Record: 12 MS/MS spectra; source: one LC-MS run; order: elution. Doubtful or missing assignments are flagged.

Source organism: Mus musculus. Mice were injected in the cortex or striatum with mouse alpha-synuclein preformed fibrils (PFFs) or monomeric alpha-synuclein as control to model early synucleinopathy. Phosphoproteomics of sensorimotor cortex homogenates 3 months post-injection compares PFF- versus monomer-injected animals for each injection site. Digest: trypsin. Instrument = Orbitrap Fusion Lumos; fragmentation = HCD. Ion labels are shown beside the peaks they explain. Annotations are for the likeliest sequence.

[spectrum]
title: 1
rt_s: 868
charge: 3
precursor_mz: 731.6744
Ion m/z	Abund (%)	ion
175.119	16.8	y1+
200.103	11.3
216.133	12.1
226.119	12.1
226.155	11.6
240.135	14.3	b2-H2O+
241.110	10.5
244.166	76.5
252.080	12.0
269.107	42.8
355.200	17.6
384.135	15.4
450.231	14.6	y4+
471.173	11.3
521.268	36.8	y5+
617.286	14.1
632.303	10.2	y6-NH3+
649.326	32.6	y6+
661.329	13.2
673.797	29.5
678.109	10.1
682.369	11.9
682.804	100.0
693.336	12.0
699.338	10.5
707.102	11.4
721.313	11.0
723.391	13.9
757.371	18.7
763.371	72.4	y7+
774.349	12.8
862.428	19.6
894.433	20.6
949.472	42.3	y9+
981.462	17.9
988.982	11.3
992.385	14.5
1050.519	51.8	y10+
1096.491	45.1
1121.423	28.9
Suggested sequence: KEDS[Phospho]KTSTSVTSVNQASTSR - 25% / KEDSKTS[Phospho]TSVTSVNQASTSR - 20% / KEDSKTSTS[Phospho]VTSVNQASTSR - 20% / KEDSKT[Phospho]STSVTSVNQASTSR - 15%
Too few site-determining ions to place the modification firmly.

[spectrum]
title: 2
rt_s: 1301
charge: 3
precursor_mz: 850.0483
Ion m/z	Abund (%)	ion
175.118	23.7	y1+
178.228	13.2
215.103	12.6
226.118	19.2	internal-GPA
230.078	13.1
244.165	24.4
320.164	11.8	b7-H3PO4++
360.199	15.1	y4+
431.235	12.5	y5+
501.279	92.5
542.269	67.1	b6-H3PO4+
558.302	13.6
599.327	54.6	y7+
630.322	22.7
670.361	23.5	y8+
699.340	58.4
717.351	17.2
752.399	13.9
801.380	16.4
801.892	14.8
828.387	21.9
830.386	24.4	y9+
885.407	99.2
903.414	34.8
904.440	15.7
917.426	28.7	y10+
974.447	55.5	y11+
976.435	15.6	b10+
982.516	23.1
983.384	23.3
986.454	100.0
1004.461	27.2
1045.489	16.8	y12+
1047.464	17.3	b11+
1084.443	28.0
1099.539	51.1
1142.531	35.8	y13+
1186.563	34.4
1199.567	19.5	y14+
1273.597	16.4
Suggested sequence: RSTAGS[Phospho]PPAAAGSGTGPAGSC[Carbamidomethyl]APAAGAGR - 80% / RS[Phospho]TAGSPPAAAGSGTGPAGSC[Carbamidomethyl]APAAGAGR - 10% / RST[Phospho]AGSPPAAAGSGTGPAGSC[Carbamidomethyl]APAAGAGR - 5%
Too few site-determining ions to place the modification firmly.

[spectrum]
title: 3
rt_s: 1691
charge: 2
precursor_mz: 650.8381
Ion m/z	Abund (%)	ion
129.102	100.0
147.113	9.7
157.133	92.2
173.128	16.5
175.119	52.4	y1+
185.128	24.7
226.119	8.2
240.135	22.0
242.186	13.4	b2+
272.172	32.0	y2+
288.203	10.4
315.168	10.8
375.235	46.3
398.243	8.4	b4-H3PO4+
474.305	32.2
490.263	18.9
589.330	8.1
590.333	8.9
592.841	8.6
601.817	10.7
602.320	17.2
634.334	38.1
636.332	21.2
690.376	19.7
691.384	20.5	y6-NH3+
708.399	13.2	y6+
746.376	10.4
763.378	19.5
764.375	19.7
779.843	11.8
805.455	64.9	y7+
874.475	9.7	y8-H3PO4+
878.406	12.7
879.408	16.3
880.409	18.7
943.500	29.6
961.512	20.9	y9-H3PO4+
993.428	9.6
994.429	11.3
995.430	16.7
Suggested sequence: LKSS[Phospho]PPPLEPR - 85% / LKS[Phospho]SPPPLEPR - 15%
Too few site-determining ions to place the modification firmly.

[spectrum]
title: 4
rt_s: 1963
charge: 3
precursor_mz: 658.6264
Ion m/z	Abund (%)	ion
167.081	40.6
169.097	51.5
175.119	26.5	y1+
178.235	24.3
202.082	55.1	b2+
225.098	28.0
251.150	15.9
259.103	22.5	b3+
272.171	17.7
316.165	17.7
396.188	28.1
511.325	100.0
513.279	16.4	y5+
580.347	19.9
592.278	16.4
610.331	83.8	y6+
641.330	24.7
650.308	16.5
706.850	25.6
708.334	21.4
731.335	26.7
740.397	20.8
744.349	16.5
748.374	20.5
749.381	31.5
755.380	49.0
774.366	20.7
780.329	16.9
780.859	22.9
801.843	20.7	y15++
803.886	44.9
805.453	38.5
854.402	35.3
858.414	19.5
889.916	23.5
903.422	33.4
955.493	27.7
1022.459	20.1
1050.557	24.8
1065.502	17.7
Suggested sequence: NSGLGSPSHLC[Carbamidomethyl]SS[Phospho]PPGPSR - 60% / NSGLGSPSHLC[Carbamidomethyl]S[Phospho]SPPGPSR - 20% / NSGLGS[Phospho]PSHLC[Carbamidomethyl]SSPPGPSR - 10%
Too few site-determining ions to place the modification firmly.

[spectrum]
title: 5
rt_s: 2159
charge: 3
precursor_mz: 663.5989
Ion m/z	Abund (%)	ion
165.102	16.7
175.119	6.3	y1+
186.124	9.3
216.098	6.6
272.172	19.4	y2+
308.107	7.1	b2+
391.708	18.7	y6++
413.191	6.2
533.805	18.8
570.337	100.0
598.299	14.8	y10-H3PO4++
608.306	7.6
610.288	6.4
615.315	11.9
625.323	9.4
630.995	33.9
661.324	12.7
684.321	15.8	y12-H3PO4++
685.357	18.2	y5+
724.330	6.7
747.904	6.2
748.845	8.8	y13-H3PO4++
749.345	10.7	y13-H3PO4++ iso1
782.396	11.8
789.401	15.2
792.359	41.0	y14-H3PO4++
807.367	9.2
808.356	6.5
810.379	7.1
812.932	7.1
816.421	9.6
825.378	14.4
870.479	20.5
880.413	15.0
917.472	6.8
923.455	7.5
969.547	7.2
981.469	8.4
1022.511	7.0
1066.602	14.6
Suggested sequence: FC[Carbamidomethyl]SEGDC[Carbamidomethyl]AIS[Phospho]PPRC[Carbamidomethyl]PR - 99%

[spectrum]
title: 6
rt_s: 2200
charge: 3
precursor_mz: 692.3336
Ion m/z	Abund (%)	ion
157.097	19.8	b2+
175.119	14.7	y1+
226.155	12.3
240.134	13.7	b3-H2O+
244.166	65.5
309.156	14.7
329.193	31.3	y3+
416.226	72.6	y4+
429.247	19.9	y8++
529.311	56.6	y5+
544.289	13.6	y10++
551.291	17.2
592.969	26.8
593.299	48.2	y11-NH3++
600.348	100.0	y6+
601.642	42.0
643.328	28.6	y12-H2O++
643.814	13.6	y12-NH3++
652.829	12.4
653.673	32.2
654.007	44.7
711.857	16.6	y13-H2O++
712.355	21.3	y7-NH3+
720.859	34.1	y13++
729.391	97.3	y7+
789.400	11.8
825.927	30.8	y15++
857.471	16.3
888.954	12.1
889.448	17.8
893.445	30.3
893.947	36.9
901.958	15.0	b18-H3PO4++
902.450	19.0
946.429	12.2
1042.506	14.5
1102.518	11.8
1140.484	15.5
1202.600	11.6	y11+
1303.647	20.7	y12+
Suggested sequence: GVTS[Phospho]PLHTDTEKEAISPGR - 75% / GVT[Phospho]SPLHTDTEKEAISPGR - 25%
Too few site-determining ions to place the modification firmly.

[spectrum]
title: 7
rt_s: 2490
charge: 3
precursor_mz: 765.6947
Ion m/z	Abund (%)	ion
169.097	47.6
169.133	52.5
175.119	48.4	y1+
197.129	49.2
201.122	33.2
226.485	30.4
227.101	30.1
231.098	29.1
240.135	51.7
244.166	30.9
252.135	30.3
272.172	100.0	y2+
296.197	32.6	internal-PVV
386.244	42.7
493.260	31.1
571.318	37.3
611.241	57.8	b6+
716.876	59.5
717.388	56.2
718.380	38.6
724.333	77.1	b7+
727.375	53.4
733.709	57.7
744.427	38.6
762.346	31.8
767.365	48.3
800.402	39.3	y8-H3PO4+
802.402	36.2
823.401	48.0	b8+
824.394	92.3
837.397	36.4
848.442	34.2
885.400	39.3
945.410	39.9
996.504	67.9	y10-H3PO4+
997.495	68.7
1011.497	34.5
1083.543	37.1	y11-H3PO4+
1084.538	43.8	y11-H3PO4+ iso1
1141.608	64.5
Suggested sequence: TDHGAEIVYKSPVVSGDTS[Phospho]PR - 45% / TDHGAEIVYKSPVVS[Phospho]GDTSPR - 35% / TDHGAEIVYKSPVVSGDT[Phospho]SPR - 5%
Too few site-determining ions to place the modification firmly.

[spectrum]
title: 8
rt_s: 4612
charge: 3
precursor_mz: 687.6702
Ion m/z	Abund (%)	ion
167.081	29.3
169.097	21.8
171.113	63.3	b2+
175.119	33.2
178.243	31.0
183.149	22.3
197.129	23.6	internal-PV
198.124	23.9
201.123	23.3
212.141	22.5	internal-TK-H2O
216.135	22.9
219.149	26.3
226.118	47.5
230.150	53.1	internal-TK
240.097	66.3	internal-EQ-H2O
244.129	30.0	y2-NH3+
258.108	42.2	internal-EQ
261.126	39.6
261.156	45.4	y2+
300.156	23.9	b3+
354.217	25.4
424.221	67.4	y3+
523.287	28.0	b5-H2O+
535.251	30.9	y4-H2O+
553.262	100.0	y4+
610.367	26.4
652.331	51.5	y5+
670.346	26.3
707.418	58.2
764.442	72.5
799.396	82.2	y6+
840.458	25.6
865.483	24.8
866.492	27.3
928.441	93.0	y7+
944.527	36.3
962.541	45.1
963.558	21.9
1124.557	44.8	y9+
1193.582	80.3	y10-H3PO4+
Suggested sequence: GLEQLTKS[Phospho]PVEFVEYNK - 80% / GLEQLT[Phospho]KSPVEFVEYNK - 20%
Too few site-determining ions to place the modification firmly.

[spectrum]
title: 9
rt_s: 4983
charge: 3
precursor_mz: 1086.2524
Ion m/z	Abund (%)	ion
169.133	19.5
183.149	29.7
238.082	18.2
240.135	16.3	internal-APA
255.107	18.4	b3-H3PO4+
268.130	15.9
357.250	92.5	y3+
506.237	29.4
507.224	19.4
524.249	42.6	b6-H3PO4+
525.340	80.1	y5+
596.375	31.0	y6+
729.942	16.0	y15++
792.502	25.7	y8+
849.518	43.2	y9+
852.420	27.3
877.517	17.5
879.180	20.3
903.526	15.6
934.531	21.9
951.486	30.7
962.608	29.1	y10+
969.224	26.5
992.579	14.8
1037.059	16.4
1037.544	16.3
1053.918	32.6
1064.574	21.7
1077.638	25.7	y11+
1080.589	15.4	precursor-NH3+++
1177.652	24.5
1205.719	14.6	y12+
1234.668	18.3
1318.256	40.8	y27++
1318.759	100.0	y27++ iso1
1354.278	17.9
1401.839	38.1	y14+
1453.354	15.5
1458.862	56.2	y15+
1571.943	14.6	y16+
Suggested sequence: GQS[Phospho]PTAPGPTKDQGAVLLGPVKDLGPVAPAPIK - 80% / GQSPT[Phospho]APGPTKDQGAVLLGPVKDLGPVAPAPIK - 5%
Too few site-determining ions to place the modification firmly.

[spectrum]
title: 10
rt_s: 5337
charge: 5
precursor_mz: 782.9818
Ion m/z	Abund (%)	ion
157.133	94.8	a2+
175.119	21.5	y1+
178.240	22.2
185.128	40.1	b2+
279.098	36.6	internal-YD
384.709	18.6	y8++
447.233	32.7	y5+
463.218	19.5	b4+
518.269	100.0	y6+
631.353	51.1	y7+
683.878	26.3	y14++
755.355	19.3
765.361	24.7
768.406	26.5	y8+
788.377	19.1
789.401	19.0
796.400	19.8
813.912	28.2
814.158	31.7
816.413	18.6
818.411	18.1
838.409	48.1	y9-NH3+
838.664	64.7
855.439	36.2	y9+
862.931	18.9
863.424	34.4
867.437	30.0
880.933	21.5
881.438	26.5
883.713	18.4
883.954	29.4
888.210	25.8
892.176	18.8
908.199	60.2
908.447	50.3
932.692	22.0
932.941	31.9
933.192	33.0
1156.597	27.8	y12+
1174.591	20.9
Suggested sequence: ALYDVAEAEERFPAAARPRS[Phospho]PS[Phospho]PISTLSHLAGSAGR - 85%

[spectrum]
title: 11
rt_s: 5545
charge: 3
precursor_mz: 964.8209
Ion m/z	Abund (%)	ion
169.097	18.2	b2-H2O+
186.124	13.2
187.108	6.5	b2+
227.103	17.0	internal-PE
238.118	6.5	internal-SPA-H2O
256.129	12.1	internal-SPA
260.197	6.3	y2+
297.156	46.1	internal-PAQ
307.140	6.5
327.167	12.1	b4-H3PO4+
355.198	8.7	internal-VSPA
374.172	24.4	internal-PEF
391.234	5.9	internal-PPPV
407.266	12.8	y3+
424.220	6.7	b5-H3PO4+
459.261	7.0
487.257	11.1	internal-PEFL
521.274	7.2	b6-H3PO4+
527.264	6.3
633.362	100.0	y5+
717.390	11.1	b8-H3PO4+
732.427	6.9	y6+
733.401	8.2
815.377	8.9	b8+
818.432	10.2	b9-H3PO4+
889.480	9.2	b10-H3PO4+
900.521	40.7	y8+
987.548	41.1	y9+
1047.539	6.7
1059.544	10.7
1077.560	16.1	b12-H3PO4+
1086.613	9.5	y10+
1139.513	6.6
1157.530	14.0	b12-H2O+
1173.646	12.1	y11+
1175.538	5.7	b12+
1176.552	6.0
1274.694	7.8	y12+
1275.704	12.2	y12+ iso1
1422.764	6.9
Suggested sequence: VSAS[Phospho]PPPVTASTPAQFTSVSPAVPEFLK - 90% / VS[Phospho]ASPPPVTASTPAQFTSVSPAVPEFLK - 5%
Too few site-determining ions to place the modification firmly.

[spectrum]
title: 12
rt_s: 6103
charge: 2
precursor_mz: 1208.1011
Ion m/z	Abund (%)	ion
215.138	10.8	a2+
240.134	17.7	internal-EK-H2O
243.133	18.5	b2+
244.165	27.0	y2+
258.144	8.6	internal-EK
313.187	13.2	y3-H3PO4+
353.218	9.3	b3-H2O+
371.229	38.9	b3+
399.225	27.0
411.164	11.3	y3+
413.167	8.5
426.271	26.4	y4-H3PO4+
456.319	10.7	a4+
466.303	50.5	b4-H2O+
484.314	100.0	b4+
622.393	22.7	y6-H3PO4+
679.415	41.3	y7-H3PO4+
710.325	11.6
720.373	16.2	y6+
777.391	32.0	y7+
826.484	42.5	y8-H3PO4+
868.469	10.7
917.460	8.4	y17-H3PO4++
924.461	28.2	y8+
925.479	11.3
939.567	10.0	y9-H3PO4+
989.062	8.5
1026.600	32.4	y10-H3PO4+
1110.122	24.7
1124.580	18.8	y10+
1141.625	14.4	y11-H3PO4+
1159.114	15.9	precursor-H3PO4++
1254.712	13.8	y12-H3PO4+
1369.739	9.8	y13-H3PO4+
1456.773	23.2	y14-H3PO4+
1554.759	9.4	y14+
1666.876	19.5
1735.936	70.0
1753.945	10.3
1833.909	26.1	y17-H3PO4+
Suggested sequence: IEKLPS[Phospho]ISDLDSIFGPVLS[Phospho]PK - 95%